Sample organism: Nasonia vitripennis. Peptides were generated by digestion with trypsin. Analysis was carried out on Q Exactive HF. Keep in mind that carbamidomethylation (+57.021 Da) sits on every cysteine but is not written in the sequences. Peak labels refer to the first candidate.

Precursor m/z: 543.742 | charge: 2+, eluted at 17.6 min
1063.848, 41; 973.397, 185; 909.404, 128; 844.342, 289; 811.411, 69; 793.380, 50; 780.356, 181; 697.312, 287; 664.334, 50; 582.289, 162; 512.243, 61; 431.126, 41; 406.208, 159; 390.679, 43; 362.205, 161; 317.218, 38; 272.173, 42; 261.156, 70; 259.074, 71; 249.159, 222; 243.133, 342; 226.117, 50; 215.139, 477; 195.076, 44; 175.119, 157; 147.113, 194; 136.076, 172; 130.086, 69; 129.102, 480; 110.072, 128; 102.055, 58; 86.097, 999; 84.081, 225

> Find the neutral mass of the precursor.
That works out to 1085.469 Da: (m/z − 1.00728) × 2.

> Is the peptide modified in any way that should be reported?
Yes, specifically oxidation on M3.

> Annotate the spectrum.
Imm-K-NH3 84.08 | Imm-L/I 86.10 | Imm-E 102.06 | y1-H2O+ 129.10 | y1-NH3+ 130.09 | Imm-Y 136.08 | y1+ 147.11 | a2+ 215.14 | b2+ 243.13 | y2+ 261.16 | y3+ 362.21 | y5+ 582.29 | y6+ 697.31 | y7-CH4SO+ 780.36 | y7+ 844.34 | y8+ 973.40

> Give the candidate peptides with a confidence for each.
IEM[+15.9949]DGYTNK, firm

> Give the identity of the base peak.
The signal at m/z 86.097 is annotated Imm-L/I: the immonium ion of leucine or isoleucine.

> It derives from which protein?
Uncharacterized protein (100118565, A0A7M6UW47), residues 67 to 75.